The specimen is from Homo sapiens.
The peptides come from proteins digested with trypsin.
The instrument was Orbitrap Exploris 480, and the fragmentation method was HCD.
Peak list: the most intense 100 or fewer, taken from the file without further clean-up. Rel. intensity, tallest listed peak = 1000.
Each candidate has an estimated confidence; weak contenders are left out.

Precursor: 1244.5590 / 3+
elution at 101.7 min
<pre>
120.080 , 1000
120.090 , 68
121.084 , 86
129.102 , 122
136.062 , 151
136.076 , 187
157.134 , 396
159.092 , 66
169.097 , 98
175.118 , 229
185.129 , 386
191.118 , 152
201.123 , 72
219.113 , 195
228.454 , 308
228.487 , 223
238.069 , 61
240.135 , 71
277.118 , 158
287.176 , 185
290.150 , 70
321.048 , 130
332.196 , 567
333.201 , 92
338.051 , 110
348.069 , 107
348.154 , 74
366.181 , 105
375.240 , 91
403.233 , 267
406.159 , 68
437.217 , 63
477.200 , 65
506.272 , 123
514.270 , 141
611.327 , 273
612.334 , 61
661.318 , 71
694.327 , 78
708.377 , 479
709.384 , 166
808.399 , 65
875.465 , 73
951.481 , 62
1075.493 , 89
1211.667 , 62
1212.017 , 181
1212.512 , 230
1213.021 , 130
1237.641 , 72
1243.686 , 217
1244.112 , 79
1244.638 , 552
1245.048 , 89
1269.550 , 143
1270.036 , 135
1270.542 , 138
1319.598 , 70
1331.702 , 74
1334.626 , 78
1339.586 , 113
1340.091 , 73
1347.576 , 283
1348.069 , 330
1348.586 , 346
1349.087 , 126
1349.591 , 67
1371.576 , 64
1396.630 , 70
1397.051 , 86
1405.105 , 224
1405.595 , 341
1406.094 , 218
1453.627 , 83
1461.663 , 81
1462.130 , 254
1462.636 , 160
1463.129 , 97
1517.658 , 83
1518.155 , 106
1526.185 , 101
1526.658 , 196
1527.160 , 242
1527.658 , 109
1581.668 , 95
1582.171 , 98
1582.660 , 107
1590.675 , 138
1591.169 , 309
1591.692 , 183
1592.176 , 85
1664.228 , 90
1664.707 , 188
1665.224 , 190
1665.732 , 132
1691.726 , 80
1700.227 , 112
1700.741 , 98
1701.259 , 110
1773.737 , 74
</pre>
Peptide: ALFAFEEIDGVDLCFFGMHVQEYGSDCPPPNQR
Probability correct: 90%
Modifications: none
Theoretical neutral mass: 3730.6531 Da
Mass error: +0.6 ppm
Matched intensity: 34%
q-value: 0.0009
Source protein: Histone acetyltransferase p300 (EP300, Q09472)
Location: 1359-1391
Organism: Homo sapiens
Measured neutral mass: 3730.655 Da
Order not shown by the fragments: A1-L2, I8-C27, P30-Q32
Peak annotations: 120.080 -> immonium F; 121.084 -> immonium F iso1; 136.076 -> immonium Y; 157.134 -> a2; 175.118 -> y1; 185.129 -> b2; 332.196 -> b3; 333.201 -> b3 iso1; 348.154 -> int AFE; 366.181 -> int FAF; 375.240 -> a4; 403.233 -> b4; 406.159 -> int FEE; 477.200 -> int AFEE; 514.270 -> y4; 611.327 -> y5; 612.334 -> y5 iso1; 708.377 -> y6; 709.384 -> y6 iso1; 808.399 -> b7; 1075.493 -> b10-H2O; 1339.586 -> y24-H2O^2+; 1340.091 -> y24-H2O^2+ iso1; 1453.627 -> y26-H2O^2+; 1591.692 -> y28^2+; 1691.726 -> y30-H2O^2+